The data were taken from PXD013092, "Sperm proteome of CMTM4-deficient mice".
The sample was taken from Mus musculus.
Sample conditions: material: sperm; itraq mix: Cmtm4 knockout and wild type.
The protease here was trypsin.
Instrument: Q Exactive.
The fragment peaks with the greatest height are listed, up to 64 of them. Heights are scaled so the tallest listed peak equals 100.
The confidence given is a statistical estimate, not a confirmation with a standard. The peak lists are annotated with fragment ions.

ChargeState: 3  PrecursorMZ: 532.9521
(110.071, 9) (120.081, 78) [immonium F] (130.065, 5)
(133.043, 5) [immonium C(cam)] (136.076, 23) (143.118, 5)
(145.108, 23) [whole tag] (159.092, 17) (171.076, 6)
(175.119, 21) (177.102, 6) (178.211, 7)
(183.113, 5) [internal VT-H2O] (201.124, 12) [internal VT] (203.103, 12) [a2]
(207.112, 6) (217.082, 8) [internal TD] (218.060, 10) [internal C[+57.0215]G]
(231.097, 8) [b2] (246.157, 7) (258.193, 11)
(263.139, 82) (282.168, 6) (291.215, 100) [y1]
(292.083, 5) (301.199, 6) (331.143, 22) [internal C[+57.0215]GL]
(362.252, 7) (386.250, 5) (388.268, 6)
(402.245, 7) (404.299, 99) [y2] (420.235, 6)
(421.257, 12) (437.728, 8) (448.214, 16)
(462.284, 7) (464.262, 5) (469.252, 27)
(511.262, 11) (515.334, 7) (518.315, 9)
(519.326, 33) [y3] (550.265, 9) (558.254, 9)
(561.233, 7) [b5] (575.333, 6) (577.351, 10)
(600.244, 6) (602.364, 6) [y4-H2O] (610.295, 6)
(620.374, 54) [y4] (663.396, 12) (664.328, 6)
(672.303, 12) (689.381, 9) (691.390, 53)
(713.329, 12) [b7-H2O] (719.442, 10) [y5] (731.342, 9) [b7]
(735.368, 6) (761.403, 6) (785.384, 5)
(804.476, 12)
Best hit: TEC[+57.0215]GLLGFVTDLK[+144.1021]
Certainty: confident
Molecular formula: C68[13C]3H117N16[15N]O22S
Monoisotopic mass: 1595.8351 Da
Intensity explained: 50%
Backbone bonds with an ion: 8 of 12
From protein: Plasma membrane calcium-transporting ATPase 4 (Atp2b4, Q6Q477)
Organism: Mus musculus
Measured neutral mass: 1595.834 Da
Order not shown by the fragments: T1-E2, C3-L5, L6-G7